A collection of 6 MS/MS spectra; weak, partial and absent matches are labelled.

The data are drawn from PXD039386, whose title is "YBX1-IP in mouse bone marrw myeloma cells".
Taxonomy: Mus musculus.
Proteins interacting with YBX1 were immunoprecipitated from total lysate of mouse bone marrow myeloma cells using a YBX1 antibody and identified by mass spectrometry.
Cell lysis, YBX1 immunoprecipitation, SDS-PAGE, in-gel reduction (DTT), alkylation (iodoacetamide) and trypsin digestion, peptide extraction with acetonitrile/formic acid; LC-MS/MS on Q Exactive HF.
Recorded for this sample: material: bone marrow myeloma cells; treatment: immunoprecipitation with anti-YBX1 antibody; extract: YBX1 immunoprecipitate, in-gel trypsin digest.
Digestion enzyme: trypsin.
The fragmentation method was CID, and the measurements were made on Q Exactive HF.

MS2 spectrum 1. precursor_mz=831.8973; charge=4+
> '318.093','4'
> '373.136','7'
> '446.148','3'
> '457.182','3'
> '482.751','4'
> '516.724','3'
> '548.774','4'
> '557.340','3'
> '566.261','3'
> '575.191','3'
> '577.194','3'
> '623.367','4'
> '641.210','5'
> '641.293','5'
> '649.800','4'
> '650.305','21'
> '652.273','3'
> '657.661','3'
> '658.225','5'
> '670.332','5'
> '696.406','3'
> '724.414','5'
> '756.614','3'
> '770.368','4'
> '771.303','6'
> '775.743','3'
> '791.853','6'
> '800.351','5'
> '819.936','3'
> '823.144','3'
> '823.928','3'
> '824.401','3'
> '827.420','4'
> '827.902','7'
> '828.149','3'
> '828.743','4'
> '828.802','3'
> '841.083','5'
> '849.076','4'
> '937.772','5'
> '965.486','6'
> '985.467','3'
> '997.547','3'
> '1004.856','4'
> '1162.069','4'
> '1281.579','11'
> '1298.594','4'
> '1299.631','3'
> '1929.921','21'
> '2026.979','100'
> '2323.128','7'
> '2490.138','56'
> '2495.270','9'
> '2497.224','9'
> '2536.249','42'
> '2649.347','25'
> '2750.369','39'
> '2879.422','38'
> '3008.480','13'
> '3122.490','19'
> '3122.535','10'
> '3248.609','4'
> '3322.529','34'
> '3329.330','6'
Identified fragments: 824.40 is y16++; 1929.92 is y19; 2026.98 is y20; 2323.13 is y23; 1162.07 is y23++; 2536.25 is y25; 2649.35 is y26; 2750.37 is y27; 2879.42 is y28; 3008.48 is y29; 3122.54 is y30; 446.15 is b4; 575.19 is b5; 1298.59 is b12; 649.80 is b12++; 658.23 is b6-H2O; 771.30 is b7-H2O; 1281.58 is b12-NH3; 641.29 is b12-NH3++; 373.14 is internal NEE
Peptide call: SDNEETLGRPAQPPNAGESPH[Carbamidomethyl]SPGVEDAPIAK (0.20) or SDNEETLGRPAQPPNAGESPHSPGVE[Carbamidomethyl]DAPIAK (0.05) or SDNEETLGRPAQPPNAGE[Carbamidomethyl]SPHSPGVEDAPIAK (0.05) or anything else (0.70)
Same sequence; the site is what is uncertain.
Measured neutral mass: 3323.560 Da

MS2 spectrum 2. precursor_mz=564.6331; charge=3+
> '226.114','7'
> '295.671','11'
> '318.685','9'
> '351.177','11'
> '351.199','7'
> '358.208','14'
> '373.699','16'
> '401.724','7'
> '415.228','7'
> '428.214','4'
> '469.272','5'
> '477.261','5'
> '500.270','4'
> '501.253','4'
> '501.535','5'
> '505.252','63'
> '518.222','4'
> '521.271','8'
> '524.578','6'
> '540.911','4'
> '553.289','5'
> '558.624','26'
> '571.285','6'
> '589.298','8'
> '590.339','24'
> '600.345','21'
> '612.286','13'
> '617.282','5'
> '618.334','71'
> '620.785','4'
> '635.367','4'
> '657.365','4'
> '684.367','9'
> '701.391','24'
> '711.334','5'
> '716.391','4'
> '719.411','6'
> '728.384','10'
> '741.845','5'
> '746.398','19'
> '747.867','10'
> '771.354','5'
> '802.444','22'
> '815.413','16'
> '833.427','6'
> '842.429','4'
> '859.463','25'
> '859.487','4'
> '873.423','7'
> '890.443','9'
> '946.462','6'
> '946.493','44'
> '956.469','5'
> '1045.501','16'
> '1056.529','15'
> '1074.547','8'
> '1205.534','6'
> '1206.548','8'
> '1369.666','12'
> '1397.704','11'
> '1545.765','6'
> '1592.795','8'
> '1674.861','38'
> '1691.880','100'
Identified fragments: 358.21 is y3; 600.35 is y5; 701.39 is y6; 351.20 is y6++; 802.44 is y7; 401.72 is y7++; 859.46 is y8; 946.49 is y9; 1074.55 is y10; 351.18 is b3; 505.25 is b5; 618.33 is b6; 746.40 is b7; 373.70 is b7++; 833.43 is b8; 890.44 is b9; 1545.77 is b15; 469.27 is y4-NH3; 684.37 is y6-NH3; 842.43 is y8-NH3; 1056.53 is y10-H2O; 728.38 is b7-H2O; 815.41 is b8-H2O; 873.42 is b9-NH3; 590.34 is a6; 558.62 is precursor-H2O+++; 1691.88 is precursor
Peptide call: [Carbamidomethyl]-VHGPGIQSGTTNKPNK (0.65) or VH[Carbamidomethyl]GPGIQSGTTNKPNK (0.10) or anything else (0.25)
Same sequence; the site is what is uncertain.
Measured neutral mass: 1690.877 Da

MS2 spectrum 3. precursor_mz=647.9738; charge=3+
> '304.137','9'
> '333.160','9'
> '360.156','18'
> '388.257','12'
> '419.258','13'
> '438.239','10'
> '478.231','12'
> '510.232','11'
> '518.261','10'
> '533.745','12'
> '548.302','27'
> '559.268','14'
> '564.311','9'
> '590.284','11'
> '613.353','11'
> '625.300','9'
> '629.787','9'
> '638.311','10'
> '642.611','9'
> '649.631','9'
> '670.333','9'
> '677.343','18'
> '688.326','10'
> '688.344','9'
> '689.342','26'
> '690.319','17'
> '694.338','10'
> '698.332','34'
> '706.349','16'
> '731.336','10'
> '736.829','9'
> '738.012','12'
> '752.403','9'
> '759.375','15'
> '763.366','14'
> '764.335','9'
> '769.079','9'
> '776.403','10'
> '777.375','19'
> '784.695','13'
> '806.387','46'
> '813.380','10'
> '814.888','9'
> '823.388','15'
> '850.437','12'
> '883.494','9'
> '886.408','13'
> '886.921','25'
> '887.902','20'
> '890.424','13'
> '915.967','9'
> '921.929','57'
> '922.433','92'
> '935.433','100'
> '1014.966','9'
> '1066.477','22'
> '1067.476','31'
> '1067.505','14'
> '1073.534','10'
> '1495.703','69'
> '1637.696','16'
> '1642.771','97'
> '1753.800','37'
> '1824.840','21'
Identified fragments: 419.26 is y3; 548.30 is y4; 677.34 is y5; 806.39 is y6; 935.43 is y7; 1066.48 is y8; 533.75 is y8++; 590.28 is y9++; 1495.70 is y12; 1642.77 is y13; 886.41 is y14++; 921.93 is y15++; 763.37 is b7; 813.38 is y13-NH3++; 1753.80 is y14-H2O; 1824.84 is y15-H2O; 922.43 is y15++ M+1
Peptide call: VAEFTTNLMEEEEK[Carbamidomethyl]SK (0.60) or VAEFTTNLMEEEEKSK[Carbamidomethyl] (0.05) or VAEFTTNLMEEEE[Carbamidomethyl]KSK (0.05) or anything else (0.30)
Same sequence; the site is what is uncertain.
Measured neutral mass: 1940.900 Da

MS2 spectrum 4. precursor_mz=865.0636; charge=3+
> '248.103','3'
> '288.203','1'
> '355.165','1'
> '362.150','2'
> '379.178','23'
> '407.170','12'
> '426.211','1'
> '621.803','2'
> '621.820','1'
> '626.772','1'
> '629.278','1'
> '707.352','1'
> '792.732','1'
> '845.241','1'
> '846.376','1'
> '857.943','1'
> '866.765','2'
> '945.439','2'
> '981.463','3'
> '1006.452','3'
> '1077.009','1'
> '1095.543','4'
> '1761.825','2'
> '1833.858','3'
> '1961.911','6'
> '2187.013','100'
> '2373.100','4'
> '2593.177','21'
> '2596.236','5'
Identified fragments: 288.20 is y2; 1006.45 is y8; 621.80 is y10++; 1761.83 is y15; 1961.91 is y17; 981.46 is y17++; 2187.01 is y19; 2373.10 is y20; 407.17 is b2; 379.18 is a2; 2593.18 is precursor; 355.17 is internal PQE
Peptide call: [Carbamidomethyl]-YWPQEAGEYAVHVLC[Carbamidomethyl]NSEDIR (0.35) or anything else (0.65)
Measured neutral mass: 2592.169 Da

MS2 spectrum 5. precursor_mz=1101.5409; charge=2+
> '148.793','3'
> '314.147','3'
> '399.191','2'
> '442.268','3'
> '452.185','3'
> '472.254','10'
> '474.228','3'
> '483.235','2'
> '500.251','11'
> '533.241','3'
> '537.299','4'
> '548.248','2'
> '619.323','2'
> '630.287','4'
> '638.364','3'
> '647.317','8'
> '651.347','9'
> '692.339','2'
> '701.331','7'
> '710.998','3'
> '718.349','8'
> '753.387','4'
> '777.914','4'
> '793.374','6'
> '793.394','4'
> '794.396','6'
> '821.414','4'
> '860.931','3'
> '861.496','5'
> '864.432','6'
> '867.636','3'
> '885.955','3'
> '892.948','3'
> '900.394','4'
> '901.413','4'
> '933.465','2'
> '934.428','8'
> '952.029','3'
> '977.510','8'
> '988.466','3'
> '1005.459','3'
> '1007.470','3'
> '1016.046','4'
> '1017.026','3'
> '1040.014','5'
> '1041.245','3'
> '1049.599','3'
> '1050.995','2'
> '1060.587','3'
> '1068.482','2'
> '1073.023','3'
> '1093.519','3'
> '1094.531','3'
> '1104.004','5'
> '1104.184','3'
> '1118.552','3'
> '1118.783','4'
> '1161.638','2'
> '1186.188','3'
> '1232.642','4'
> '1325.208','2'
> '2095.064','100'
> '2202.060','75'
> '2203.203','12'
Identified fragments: 900.39 is y7; 692.34 is y12++; 1051.00 is y19++; 500.25 is b5; 647.32 is b6; 718.35 is b7; 934.43 is b9; 1005.46 is b10; 1118.55 is b11; 892.95 is y16-NH3++; 630.29 is b6-NH3; 701.33 is b7-NH3; 472.25 is a5; 619.32 is a6; 2202.06 is precursor
Peptide call: TQGNVFATDAILATLM[Dioxidation]SC[Carbamidomethyl]TR (0.40) or anything else (0.60)
Measured neutral mass: 2201.067 Da

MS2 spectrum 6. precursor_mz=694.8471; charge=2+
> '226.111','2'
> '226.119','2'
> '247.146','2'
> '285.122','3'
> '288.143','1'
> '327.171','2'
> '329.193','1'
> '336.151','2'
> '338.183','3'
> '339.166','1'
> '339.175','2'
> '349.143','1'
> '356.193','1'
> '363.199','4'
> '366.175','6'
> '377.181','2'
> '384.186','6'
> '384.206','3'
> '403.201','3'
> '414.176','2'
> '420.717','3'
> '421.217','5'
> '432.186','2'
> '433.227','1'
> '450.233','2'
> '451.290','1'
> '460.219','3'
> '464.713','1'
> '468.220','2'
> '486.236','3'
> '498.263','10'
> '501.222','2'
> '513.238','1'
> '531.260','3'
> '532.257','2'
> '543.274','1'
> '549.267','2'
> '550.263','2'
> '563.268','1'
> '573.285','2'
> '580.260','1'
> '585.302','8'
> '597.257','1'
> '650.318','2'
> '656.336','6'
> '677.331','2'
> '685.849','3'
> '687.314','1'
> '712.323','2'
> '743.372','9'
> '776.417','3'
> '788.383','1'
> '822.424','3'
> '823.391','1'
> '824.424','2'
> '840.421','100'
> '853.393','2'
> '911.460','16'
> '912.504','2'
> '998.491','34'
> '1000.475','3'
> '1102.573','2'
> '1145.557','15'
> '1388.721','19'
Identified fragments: 498.26 is y5; 585.30 is y6; 656.34 is y7; 743.37 is y8; 840.42 is y9; 420.72 is y9++; 911.46 is y10; 998.49 is y11; 1145.56 is y12; 573.29 is y12++; 549.27 is b6; 822.42 is y9-H2O; 823.39 is y9-NH3; 226.12 is b3-H2O; 460.22 is b5-H2O; 531.26 is b6-H2O; 685.85 is precursor-H2O++; 247.15 is internal VF; 403.20 is internal FSAP
Peptide call: GSVFSAPSASGT[Dehydrated]PNK (0.80) or GSVFSAPSAS[Dehydrated]GTPNK (0.05) or anything else (0.15)
Same sequence; the site is what is uncertain.
Measured neutral mass: 1387.680 Da